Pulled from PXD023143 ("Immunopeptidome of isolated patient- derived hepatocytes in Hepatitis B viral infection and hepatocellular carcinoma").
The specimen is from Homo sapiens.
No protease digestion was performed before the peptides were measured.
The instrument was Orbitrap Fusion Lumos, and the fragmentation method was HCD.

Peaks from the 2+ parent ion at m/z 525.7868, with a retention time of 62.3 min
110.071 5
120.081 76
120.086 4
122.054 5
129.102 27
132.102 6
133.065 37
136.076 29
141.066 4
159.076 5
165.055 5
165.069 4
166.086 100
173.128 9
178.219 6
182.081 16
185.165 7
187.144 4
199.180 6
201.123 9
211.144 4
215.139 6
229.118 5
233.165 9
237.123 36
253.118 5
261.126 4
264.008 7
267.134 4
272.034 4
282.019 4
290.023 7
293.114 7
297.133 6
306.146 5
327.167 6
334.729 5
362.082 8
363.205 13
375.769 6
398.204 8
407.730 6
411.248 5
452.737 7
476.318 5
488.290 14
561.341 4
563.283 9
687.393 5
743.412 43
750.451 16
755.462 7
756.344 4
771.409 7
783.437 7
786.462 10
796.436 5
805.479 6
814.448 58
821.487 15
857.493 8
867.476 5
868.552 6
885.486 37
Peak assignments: 166.086 is y1, 237.123 is y2, 563.283 is y6, 488.290 is b4, 743.412 is b7, 814.448 is b8, 407.730 is b8²⁺, 885.486 is b9, 211.144 is b2-NH3, 363.205 is b7-H2O²⁺, 750.451 is b8-CH4SO, 796.436 is b8-H2O, 821.487 is b9-CH4SO, 867.476 is b9-H2O, 857.493 is a9, 141.066 is int. TG-H2O, 159.076 is int. TG, 261.126 is int. M[Oxidation]L, 327.167 is int. PTGA, 398.204 is int. PTGAA, 120.081 is immonium F
Putative IDs:
- KVM[Oxidation]LPTGAAF	90%
PTMs: oxidation on M3
Calculated mass: 1049.5580 Da
Precursor error: +1.0 ppm
Share of listed intensity explained: 58%
Bonds covered: 4 of 9
Species: Homo sapiens
Order not shown by the fragments: K1-L4, P5-G7